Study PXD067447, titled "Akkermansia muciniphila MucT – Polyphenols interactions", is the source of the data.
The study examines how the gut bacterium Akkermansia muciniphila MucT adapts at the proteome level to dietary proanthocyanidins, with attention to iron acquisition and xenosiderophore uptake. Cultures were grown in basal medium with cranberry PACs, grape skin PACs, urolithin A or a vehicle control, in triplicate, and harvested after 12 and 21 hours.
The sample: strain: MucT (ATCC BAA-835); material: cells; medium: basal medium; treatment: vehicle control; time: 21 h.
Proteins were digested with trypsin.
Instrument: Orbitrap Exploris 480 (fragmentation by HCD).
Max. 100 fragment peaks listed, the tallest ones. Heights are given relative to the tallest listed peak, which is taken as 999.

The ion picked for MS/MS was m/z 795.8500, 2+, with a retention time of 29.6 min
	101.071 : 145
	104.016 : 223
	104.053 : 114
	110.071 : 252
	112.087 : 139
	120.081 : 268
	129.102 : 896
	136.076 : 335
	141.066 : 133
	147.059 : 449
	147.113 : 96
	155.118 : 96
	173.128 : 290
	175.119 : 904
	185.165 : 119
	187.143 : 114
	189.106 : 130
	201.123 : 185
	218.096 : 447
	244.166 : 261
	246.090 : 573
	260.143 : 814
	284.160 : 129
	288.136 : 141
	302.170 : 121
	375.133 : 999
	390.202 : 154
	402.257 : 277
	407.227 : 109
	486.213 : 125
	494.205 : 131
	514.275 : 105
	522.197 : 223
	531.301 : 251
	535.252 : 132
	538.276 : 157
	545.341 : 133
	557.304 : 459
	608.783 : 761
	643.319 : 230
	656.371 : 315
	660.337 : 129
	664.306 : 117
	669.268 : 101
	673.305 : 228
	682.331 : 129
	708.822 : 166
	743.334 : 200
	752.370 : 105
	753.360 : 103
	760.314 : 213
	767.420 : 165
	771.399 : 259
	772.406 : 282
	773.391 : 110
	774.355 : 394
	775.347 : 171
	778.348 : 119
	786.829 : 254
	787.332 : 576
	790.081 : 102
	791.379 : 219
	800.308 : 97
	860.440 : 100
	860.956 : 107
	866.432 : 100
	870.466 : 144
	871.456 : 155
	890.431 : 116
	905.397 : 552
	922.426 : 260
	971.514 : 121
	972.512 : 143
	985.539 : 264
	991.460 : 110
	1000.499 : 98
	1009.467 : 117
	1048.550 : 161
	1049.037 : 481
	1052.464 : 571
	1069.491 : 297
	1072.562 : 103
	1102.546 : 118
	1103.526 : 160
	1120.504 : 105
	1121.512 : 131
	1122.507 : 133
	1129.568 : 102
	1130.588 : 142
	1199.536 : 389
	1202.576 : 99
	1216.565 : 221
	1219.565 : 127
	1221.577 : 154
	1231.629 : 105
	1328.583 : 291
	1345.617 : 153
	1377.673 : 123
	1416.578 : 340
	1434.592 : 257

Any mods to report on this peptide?
Yes, it bears propionamide on C1.

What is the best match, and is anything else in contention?
C(pam)AEFFMMEEARR
P(correct): 90%
Other possibilities: none in contention

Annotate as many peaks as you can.
104.053,Imm-M
112.087,Imm-R-NH3
120.081,Imm-F
147.059,a1
175.119,y1
218.096,a2
246.090,b2
375.133,b3
402.257,y3
494.205,a4
514.275,y4-NH3
522.197,b4
531.301,y4
535.252,y8^2
608.783,y9^2
643.319,y5-NH3
660.337,y5
664.306,y10-H2O^2
669.268,b5
673.305,y10^2
708.822,y11^2
774.355,y6-NH3
786.829,prec-H2O^2
787.332,prec-NH3^2
791.379,y6
800.308,b6
905.397,y7-NH3
922.426,y7
1052.464,y8-NH3
1069.491,y8
1199.536,y9-NH3
1216.565,y9
1328.583,y10-NH3
1345.617,y10
1416.578,b11